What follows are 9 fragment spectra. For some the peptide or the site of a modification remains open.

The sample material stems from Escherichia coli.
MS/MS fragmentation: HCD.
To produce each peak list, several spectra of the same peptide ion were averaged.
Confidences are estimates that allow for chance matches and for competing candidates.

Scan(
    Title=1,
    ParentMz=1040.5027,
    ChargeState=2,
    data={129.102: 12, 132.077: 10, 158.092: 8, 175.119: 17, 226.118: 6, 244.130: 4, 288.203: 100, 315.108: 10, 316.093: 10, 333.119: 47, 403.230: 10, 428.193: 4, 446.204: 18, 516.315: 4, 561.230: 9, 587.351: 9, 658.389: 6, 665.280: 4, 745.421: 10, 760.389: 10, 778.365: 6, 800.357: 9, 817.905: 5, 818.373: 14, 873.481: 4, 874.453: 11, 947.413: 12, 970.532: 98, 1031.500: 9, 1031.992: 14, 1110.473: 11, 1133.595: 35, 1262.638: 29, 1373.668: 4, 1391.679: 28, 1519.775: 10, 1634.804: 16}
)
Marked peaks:
- y1 +R, 175.119
- y2 +L, 288.203
- y3 +D, 403.230
- y4 +I, 516.315
- y5 +A, 587.351
- y6 +A, 658.389
- y7 +S, 745.421
- y8 +Q, 873.481
- y9 +P, 970.532
- y10 +Y, 1133.595
- y11 +E, 1262.638
- y12 +E, 1391.679
- y13 +K, 1519.775
- y13^2, 760.389
- y14 +D, 1634.804
- y14^2, 817.905
- y15^2 +I, 874.453
- b2 +NW[+31.9898], 333.119
- b3 +I, 446.204
- b4 +D, 561.230
- b6 +KE, 818.373
- b7 +E, 947.413
- b8 +Y, 1110.473
- y1-NH3, 158.092
- y12-H2O, 1373.668
- b2-H2O, 315.108
- b2-NH3, 316.093
- b3-H2O, 428.193
- b6-H2O, 800.357
- prec-H2O^2, 1031.500
- prec-NH3^2, 1031.992
- int(PQ), 226.118
- int(DK), 244.130
Candidate sequences:
  NW[+31.9898]IDKEEYPQSAAIDLR 99%

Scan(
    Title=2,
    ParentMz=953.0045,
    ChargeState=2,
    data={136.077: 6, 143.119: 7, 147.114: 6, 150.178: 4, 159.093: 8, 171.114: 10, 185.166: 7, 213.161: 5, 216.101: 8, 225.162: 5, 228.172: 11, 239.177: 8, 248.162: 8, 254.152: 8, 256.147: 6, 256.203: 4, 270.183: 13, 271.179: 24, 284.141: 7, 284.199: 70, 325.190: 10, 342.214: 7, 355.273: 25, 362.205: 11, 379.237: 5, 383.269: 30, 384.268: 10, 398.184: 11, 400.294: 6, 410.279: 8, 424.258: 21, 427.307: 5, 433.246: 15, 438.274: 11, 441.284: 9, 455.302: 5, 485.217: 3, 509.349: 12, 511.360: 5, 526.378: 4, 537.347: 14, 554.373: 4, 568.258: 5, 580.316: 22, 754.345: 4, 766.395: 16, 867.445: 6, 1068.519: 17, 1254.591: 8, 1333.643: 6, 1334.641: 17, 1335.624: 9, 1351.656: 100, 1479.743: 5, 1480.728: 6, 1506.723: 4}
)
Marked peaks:
- y1 +K, 147.114
- y2 +T, 248.162
- y3 +N, 362.205
- y4 +A, 433.246
- y5 +F, 580.316
- y6 +W, 766.395
- y7 +T, 867.445
- y9 +NS, 1068.519
- y10 +W, 1254.591
- y11 +P, 1351.656
- b2 +LG, 171.114
- b3 +I, 284.199
- b4 +V, 383.269
- b5 +K[+43.0058], 554.373
- y11-H2O, 1333.643
- b5-NH3, 537.347
- a2, 143.119
- a3, 256.203
- a4, 355.273
- a5, 526.378
- int(IV-CO), 185.166
- int(IV), 213.161
- int(NT), 216.101
- int(PW-CO), 256.147
- int(GIV), 270.183
- int(VK[+43.0058]), 271.179
- int(PW), 284.141
- int(IVK[+43.0058]), 384.268
- int(PWN), 398.184
- int(GIVK[+43.0058]), 441.284
- int(PWNS), 485.217
- imm W, 159.093
Candidate sequences:
  LGIVK[+43.0058]PWNSTWFANTK 99%

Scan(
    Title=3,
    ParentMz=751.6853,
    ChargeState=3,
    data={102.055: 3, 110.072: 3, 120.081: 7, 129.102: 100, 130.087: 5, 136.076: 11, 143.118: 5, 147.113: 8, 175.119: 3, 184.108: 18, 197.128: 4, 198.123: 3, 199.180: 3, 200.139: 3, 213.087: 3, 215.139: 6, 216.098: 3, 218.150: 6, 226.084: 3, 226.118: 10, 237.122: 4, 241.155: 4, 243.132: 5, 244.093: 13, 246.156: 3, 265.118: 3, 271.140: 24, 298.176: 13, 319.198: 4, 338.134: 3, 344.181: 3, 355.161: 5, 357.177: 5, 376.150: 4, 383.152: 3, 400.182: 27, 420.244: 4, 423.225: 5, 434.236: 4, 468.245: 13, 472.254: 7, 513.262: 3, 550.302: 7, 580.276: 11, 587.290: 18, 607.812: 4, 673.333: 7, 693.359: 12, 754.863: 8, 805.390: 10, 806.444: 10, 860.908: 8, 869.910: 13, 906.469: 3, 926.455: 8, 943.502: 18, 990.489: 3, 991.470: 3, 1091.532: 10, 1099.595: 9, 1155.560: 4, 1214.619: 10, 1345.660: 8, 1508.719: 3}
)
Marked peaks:
- y1 +K, 147.113
- y2 +A, 218.150
- y3 +T, 319.198
- y4 +T, 420.244
- y17^2, 991.470
- y1-H2O, 129.102
- y2-H2O, 200.139
- b3-H2O, 383.152
- a1, 130.087
- imm E, 102.055
- imm H, 110.072
- imm Y, 136.076
Candidate sequences:
  [+58.0055]-VNEIETYMDGVHLIC[+58.0055]TTAK 90%

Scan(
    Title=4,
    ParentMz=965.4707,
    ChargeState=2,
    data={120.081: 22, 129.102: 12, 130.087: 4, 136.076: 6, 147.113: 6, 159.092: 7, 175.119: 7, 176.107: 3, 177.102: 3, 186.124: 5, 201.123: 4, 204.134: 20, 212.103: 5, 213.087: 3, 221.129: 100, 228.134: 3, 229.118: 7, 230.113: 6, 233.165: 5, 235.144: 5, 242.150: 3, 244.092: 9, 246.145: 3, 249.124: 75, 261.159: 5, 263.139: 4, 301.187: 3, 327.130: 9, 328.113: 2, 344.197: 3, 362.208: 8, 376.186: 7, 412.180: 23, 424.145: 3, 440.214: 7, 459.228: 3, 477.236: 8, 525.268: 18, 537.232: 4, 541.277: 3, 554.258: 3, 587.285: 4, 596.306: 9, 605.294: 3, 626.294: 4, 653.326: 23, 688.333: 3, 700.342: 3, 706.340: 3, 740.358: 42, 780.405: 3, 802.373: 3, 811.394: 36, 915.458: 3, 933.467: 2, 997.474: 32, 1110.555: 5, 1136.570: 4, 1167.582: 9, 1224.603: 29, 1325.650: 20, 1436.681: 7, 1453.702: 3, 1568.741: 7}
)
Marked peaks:
- y1 +K, 147.113
- y2 +G, 204.134
- y3 +Y[+44.9851], 412.180
- y4 +L, 525.268
- y5 +A, 596.306
- y6 +G, 653.326
- y7 +S, 740.358
- y8 +A, 811.394
- y9 +W, 997.474
- y10 +L, 1110.555
- y11 +G, 1167.582
- y12 +G, 1224.603
- y13 +T, 1325.650
- y14 +Q, 1453.702
- y15 +D, 1568.741
- b2 +TF, 249.124
- b3 +L, 362.208
- b4 +D, 477.236
- b5 +Q, 605.294
- b6 +T, 706.340
- b9 +GGL, 933.467
- y1-H2O, 129.102
- y1-NH3, 130.087
- y2-H2O, 186.124
- y14-NH3, 1436.681
- b3-H2O, 344.197
- b4-H2O, 459.228
- b5-H2O, 587.285
- b6-H2O, 688.333
- b8-H2O, 802.373
- b9-H2O, 915.458
- a2, 221.129
- int(LD-CO), 201.123
- int(QT-H2O), 212.103
- int(GGL), 228.134
- int(LD), 229.118
- int(QT), 230.113
- int(FL-CO), 233.165
- int(GAL), 242.150
- int(DQ), 244.092
- int(FL), 261.159
- int(FLD), 376.186
- imm F, 120.081
- imm Y, 136.076
- imm W, 159.092
Candidate sequences:
  TFLDQTGGLWASGALY[+44.9851]GK 99%

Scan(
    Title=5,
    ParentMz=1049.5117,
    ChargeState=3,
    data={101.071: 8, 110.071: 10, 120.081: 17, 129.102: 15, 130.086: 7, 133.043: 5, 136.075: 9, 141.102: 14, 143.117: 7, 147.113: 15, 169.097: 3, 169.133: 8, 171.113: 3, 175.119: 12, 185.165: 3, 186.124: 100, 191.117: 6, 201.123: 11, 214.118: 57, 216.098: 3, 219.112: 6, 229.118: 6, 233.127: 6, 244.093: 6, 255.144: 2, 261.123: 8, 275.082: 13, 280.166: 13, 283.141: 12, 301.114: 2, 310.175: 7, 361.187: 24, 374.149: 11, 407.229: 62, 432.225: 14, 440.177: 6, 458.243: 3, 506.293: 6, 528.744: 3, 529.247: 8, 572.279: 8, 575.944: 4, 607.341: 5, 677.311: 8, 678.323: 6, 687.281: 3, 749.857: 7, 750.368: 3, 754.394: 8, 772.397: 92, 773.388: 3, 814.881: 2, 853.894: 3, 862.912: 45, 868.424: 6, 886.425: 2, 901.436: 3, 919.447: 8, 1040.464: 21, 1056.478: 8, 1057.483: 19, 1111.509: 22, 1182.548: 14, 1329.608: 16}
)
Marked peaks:
- y1 +K, 147.113
- y2 +Y, 310.175
- y3 +P, 407.229
- y4 +V, 506.293
- y5 +T, 607.341
- y7 +C[+57.0215]T, 868.424
- y9 +GD, 1040.464
- y10 +A, 1111.509
- y11 +A, 1182.548
- y12 +F, 1329.608
- y1-H2O, 129.102
- y1-NH3, 130.086
- int(AGD), 244.093
- imm F, 120.081
- imm C(cam), 133.043
- imm Y, 136.075
Candidate sequences:
  M[+15.9949]GEIIIDAKCETNVKGVFAAGDC[+57.0215]TTVPYK 90%

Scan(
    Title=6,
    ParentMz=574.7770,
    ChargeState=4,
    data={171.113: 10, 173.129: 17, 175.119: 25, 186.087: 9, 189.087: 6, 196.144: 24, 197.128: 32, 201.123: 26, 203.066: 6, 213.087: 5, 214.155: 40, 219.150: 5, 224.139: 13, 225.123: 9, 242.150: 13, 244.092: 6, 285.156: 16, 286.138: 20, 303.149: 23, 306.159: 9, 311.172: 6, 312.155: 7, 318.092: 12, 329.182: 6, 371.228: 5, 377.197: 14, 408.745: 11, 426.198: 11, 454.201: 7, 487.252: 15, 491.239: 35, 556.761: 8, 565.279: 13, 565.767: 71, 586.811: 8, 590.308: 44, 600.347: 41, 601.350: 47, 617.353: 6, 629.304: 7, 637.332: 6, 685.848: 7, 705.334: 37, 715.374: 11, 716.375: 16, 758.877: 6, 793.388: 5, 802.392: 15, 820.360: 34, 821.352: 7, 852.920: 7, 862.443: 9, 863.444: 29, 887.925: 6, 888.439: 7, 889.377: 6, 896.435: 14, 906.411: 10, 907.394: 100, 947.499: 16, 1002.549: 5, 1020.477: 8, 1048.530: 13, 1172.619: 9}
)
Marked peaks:
- y5, 617.353
- y7^2 +AK, 408.745
- y8^3 +D, 311.172
- y9 +A, 1002.549
- b2 +IG, 171.113
- b3 +D, 286.138
- b6 +IST[+42.0106], 629.304
- y11-H2O, 1172.619
- y11-H2O^2, 586.811
Candidate sequences:
  IGDIST[+42.0106]SNEM[+15.9949]STADAKEDLIK 90%

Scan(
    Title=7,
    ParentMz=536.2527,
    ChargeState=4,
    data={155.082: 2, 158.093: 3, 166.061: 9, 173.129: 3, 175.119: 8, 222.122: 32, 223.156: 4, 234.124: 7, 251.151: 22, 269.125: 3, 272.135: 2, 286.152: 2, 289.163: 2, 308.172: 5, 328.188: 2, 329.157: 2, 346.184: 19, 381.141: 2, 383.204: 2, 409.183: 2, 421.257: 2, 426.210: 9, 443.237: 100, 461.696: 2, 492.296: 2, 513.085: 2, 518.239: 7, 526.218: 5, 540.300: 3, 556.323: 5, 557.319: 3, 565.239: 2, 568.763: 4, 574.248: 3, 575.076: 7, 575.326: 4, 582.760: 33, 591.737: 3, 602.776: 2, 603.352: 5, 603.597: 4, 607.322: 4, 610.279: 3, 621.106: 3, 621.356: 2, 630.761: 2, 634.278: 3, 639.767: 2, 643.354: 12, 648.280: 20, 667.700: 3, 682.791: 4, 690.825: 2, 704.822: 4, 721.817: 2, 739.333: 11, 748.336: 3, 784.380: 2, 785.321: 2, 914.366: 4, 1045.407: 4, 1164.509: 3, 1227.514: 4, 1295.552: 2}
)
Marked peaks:
- y1 +R, 175.119
- y2 +N, 289.163
- y3 +G, 346.184
- y4 +P, 443.237
- y4^2, 222.122
- y5 +L, 556.323
- y6 +S, 643.354
- b2 +IH, 251.151
- b3 +G, 308.172
- b4 +L, 421.257
- b5 +A, 492.296
- b6 +D, 607.322
- y1-NH3, 158.093
- y2-NH3, 272.135
- y3-NH3, 329.157
- y4-NH3, 426.210
- a2, 223.156
- int(PG), 155.082
- int(PGN), 269.125
- y5 isotope, 557.319
Candidate sequences:
  IHGLADC[+57.0215]M[+43.0058]QGEMISLPGNR 99%

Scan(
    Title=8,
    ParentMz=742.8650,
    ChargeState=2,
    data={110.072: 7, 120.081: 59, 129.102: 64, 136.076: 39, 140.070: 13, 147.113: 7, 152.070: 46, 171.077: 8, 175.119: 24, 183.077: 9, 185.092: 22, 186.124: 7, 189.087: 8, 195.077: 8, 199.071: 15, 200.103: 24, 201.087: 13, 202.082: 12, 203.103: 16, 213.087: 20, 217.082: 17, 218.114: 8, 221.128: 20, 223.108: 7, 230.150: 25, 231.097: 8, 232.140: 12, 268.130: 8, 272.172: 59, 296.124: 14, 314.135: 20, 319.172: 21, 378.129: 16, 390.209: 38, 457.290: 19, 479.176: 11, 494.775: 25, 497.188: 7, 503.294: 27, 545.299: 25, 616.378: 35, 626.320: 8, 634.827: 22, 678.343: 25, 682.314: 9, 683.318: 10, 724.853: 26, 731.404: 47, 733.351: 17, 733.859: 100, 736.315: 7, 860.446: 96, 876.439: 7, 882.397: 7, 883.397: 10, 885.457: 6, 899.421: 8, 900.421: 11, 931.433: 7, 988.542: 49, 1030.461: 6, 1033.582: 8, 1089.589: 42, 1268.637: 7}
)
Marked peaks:
- y1 +R, 175.119
- y2 +G, 232.140
- y3 +S, 319.172
- y4 +A, 390.209
- y5 +L, 503.294
- y6 +L, 616.378
- y7 +D, 731.404
- y8 +E, 860.446
- y9 +K, 988.542
- y9^2, 494.775
- y10 +T, 1089.589
- y10^2, 545.299
- y11 +Y[+15.9949], 1268.637
- y11^2, 634.827
- y12^2 +S, 678.343
- b2 +ES, 217.082
- b4 +Y[+15.9949]T, 497.188
- y11-NH3^2, 626.320
- b2-H2O, 199.071
- b3-H2O, 378.129
- b4-H2O, 479.176
- b6-H2O, 736.315
- a2, 189.087
- prec-H2O^2, 733.859
- int(TK), 230.150
- imm Y, 136.076
Candidate sequences:
  ESY[+15.9949]TKEDLLASGR 99%

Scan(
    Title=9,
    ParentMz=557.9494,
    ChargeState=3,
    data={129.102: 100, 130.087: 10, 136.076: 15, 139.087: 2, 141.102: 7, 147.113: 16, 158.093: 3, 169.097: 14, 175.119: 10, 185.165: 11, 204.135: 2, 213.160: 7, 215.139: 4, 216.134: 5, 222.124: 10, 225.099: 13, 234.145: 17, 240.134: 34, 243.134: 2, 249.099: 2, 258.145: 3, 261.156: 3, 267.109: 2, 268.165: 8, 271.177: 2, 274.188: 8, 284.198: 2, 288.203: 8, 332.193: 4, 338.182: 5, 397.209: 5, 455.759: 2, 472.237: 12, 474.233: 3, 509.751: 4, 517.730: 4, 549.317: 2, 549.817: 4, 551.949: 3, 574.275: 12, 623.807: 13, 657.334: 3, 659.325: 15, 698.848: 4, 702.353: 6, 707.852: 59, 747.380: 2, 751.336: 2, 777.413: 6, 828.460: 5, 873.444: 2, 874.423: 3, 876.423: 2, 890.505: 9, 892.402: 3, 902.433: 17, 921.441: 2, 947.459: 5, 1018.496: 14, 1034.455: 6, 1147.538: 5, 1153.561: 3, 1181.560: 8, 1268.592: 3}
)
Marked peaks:
- y1 +K, 147.113
- y2 +S, 234.145
- y3 +Y, 397.209
- y9, 1034.455
- y9^2, 517.730
- y10 +L, 1147.538
- y10^2, 574.275
- y11^2 +V, 623.807
- y12^2 +A, 659.325
- y13^2 +P, 707.852
- y13^3, 472.237
- b2 +EK, 258.145
- y1-H2O, 129.102
- y1-NH3, 130.087
- y2-H2O, 216.134
- y13-H2O^2, 698.848
- b2-H2O, 240.134
- b3-H2O^2, 169.097
- prec-H2O^3, 551.949
- int(VL-CO), 185.165
- int(VL), 213.160
- int(PAV), 268.165
- int(AVL), 284.198
- imm Y, 136.076
Candidate sequences:
  EKPAVLGH[+57.0215]DEAAYSK 65%
  EKPAVLGHDE[+57.0215]AAYSK 20%
  EKPAVLGHD[+57.0215]EAAYSK 10%
The doubt is over which residue is modified.